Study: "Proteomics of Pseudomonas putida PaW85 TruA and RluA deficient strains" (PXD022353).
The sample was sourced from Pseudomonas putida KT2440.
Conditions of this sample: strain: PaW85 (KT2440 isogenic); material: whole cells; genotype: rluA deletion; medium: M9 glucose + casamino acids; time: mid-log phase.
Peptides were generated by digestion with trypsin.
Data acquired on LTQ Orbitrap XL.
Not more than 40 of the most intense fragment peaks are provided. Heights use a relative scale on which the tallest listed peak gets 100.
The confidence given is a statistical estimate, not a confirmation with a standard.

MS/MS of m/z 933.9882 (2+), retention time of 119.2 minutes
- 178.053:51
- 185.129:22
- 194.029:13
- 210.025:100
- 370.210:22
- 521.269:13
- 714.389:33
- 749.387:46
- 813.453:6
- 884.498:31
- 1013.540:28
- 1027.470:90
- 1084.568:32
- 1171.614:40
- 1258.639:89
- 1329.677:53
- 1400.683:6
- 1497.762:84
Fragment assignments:
714.389 → y7
813.453 → y8
884.498 → y9
1013.540 → y10
1084.568 → y11
1171.614 → y12
1258.639 → y13
1329.677 → y14
1497.762 → y16
749.387 → y16^2
185.129 → b2
370.210 → b4
521.269 → b6-17
Top candidate: LAANPAASSAEAVQASVGPR, 99%
Molecular formula: C78H131N25O28 | Theoretical neutral mass: 1865.9595 Da | Error: +1.2 ppm | Bonds covered: 10 of 19 | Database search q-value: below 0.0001 | Protein: Glucans biosynthesis glucosyltransferase H (opgH, Q88D04) | Location: 41-60 | Observed mass: 1865.962 Da